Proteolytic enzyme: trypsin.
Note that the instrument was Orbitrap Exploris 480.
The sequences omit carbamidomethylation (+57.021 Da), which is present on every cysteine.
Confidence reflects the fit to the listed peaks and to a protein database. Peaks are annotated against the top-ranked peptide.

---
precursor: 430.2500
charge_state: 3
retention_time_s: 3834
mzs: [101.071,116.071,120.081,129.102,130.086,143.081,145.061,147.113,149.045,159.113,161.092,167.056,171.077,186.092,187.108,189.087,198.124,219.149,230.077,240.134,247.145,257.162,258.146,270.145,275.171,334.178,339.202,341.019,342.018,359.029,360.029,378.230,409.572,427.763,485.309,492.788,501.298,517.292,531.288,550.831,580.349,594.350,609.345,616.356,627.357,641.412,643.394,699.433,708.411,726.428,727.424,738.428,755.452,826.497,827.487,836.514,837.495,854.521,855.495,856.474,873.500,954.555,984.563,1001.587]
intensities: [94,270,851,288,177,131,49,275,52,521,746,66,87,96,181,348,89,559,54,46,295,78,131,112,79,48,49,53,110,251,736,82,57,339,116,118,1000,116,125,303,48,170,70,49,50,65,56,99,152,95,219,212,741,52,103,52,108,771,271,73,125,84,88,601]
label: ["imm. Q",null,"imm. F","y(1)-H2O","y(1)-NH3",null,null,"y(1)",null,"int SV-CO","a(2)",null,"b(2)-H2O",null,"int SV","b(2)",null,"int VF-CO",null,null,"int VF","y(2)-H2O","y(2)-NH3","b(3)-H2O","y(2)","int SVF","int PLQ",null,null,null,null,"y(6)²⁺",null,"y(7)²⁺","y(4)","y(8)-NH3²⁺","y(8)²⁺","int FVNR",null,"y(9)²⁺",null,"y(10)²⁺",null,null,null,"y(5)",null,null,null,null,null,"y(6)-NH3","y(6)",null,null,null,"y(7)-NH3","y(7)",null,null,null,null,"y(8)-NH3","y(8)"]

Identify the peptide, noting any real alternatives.
1. TSVFVNRPLQK, probability 99%

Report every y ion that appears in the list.
y1, y2, y4, y5, y6, y7, y8, y9 and y10.

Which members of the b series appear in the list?
b2.

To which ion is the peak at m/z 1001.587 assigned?
That's y(8) at m/z 1001.587, in other words the last 8 residues (FVNRPLQK), charge 1+.

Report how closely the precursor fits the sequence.
Error in ppm: -1.4 (calculated m/z 430.2506).